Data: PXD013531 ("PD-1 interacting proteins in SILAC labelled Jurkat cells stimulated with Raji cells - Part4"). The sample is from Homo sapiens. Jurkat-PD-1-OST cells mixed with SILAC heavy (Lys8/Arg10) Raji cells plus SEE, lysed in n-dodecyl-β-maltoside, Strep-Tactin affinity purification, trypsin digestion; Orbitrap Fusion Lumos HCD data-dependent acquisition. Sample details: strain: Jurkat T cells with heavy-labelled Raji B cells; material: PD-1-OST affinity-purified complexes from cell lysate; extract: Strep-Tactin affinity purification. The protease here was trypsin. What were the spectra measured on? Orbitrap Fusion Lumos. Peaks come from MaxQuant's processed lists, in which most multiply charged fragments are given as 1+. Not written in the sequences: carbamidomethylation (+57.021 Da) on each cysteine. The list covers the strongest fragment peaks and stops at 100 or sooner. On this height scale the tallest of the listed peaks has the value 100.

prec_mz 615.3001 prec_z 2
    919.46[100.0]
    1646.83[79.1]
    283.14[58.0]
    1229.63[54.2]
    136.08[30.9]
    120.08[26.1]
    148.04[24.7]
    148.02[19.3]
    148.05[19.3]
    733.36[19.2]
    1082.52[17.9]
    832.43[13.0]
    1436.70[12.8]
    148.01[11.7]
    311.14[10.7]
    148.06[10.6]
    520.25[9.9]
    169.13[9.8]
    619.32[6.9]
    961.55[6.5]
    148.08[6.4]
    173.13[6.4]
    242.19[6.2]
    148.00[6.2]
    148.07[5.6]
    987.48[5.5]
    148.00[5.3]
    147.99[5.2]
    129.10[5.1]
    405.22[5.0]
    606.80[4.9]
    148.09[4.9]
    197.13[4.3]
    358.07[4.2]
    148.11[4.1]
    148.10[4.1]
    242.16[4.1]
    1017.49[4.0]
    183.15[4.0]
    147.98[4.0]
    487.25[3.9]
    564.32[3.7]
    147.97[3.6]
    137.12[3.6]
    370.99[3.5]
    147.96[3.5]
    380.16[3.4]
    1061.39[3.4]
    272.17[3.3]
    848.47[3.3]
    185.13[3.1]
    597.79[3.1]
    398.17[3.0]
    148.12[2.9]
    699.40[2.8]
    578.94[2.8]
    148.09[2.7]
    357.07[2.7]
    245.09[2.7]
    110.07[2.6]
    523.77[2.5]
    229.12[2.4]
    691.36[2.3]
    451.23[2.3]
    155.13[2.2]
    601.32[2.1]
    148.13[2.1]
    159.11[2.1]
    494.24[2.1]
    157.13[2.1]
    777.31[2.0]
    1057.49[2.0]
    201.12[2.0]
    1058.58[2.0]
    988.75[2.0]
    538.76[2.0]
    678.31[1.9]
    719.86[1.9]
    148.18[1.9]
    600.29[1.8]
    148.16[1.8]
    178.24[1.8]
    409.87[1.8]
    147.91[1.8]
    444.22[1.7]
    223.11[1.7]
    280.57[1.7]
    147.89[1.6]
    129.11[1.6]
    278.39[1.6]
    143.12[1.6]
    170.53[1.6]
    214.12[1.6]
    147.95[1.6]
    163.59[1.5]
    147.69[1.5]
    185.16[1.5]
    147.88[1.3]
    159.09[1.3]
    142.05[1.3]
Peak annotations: y1 +K(+8) at 155.13; y2 +S at 242.16; y3 +Y at 405.22; y4 +D at 520.25; y5 +V at 619.32; y6 +N at 733.36; y7 +V at 832.43; y8 +S at 919.46; y9 +Y at 1082.52; b2 +FY at 311.14; b3 +S at 398.17; y1-H2O at 137.12; y8-H2O 2+ at 451.23; b3-H2O at 380.16; a2 at 283.14; int(VN) at 214.12; immonium F at 120.08; immonium Y at 136.08
Likeliest peptide: FYSVNVDYSK(+8)
Reliability: high
Mods: a heavy SILAC label on K10 | Theoretical neutral mass: 1228.5856 Da | Explained intensity: 41% | Backbone bonds with an ion: 9 of 9 | Source protein: Cytochrome c oxidase subunit NDUFA4 (NDUFA4, O00483) | Protein positions: 64-73 | Neutral mass: 1228.586 Da | Order taken from the database: none